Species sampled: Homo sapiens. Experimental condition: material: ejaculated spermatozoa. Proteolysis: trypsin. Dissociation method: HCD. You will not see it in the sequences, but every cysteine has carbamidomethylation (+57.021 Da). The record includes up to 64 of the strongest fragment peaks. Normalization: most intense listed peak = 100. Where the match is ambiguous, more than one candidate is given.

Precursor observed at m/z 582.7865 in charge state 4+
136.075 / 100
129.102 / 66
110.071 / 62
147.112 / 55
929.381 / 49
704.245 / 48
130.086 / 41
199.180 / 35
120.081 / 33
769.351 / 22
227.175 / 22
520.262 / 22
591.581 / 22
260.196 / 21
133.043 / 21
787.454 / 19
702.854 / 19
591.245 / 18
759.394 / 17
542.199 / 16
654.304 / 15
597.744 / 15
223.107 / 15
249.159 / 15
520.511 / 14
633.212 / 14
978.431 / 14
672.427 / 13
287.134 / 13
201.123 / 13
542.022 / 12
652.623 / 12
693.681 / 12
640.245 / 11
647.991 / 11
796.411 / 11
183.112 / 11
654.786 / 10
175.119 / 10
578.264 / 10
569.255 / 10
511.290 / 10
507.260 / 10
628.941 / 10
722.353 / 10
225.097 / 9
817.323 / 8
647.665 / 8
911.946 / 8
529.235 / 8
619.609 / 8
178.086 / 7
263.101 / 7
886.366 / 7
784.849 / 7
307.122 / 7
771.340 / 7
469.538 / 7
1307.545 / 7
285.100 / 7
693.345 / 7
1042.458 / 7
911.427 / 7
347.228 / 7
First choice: YSHYNERDEIPHN[Deamidated]DIALLK (0.99)
Modified residues: deamidation on N13; Formula: C103H154N28O34; Calculated mass: 2327.1182 Da; Explained intensity: 59%; From protein: Factor VII-activating protease (HABP2, Q14520); Organism: Homo sapiens; Observed mass: 2327.117 Da; Stretches of unproven order: Y4-E9, P11-H12
What each peak is: 136.075 = imm(Y); 129.102 = y1-H2O; 110.071 = imm(H); 147.112 = y1; 130.086 = y1-NH3; 199.180 = LL-CO internal; 227.175 = LL internal; 520.262 = y17++++; 591.581 = b14+++ isotope; 260.196 = y2; 787.454 = y7; 591.245 = b14+++; 759.394 = y13-NH3++; 597.744 = b9++; 223.107 = a2; 520.511 = y17++++ isotope; 978.431 = b16++; 672.427 = y6; 542.022 = y18++++; 652.623 = b16+++; 693.681 = y17+++ isotope; 511.290 = y9++; 628.941 = b15+++; 722.353 = y18+++; 225.097 = SH internal; 647.665 = y16+++; 886.366 = b14++; 771.340 = b12++; 1307.545 = b10; 693.345 = y17+++